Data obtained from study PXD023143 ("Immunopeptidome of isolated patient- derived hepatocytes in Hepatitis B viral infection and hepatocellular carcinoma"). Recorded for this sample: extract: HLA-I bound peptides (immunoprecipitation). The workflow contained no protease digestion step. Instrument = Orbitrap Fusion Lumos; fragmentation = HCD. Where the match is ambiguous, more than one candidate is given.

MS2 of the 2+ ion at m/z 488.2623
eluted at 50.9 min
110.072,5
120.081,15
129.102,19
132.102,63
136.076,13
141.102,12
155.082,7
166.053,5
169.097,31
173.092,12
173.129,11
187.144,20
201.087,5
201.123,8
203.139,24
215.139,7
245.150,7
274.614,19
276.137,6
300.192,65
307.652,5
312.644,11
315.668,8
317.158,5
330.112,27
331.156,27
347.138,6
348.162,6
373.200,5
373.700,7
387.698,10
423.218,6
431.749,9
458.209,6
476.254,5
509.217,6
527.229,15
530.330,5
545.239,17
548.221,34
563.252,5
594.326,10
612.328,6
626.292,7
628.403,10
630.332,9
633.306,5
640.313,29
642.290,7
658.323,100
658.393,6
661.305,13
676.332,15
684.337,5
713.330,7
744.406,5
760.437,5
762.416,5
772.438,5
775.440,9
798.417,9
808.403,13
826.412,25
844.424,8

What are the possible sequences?
#1 EAM[Oxidation]KSLPAL - 0.99

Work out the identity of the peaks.
132.102 y1 | 141.102 internal-PA-CO | 169.097 internal-PA | 173.092 a2 | 173.129 internal-SL-CO | 201.087 b2 | 201.123 internal-SL | 203.139 y2 | 276.137 internal-M[Oxidation]K | 300.192 y3 | 330.112 b3-H2O | 458.209 b4-H2O | 476.254 internal-M[Oxidation]KSL | 545.239 b5-H2O | 563.252 b5 | 628.403 y6 | 658.323 b6-H2O | 676.332 b6 | 775.440 y7 | 826.412 b8-H2O | 844.424 b8

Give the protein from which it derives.
Kinetochore-associated protein NSL1 homolog (NSL1, Q96IY1), residues 186 to 194.

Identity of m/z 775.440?
m/z 775.440 is y7: the last 7 residues (MKSLPAL), charge 1+.

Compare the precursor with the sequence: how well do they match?
The theoretical m/z is 488.2626, which gives an error of -0.6 ppm.